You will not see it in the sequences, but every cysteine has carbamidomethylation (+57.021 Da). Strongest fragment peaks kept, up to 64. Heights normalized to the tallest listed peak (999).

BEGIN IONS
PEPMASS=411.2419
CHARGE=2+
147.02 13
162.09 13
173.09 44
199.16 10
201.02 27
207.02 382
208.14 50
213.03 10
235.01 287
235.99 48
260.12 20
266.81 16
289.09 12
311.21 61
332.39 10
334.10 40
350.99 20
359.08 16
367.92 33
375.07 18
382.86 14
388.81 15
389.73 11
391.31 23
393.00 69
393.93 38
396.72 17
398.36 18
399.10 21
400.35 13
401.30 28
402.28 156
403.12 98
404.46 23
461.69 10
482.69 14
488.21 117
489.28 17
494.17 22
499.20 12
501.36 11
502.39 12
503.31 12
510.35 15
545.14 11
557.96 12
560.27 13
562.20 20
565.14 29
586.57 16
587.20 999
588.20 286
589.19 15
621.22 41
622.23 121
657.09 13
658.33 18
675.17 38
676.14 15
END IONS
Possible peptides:
- SFVEVLK	98%
Modifications: none
Backbone bonds with an ion: 4 of 6
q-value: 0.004
Annotated peaks: 207.02 (a2) | 235.01 (b2) | 260.12 (y2) | 334.10 (b3) | 402.28 (p-H2O++) | 488.21 (y4) | 489.28 (y4 iso1) | 562.20 (b5) | 587.20 (y5) | 588.20 (y5 iso1) | 675.17 (b6) | 676.14 (b6 iso1)

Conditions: Source species: Ceratopteris richardii. Experimental condition: run type: fraction series; material: frond extract; extract: native extract, size exclusion chromatography. Protease for the digest: trypsin. Acquisition was done on Orbitrap Fusion. The fragment scans are low resolution (about ±0.5 m/z).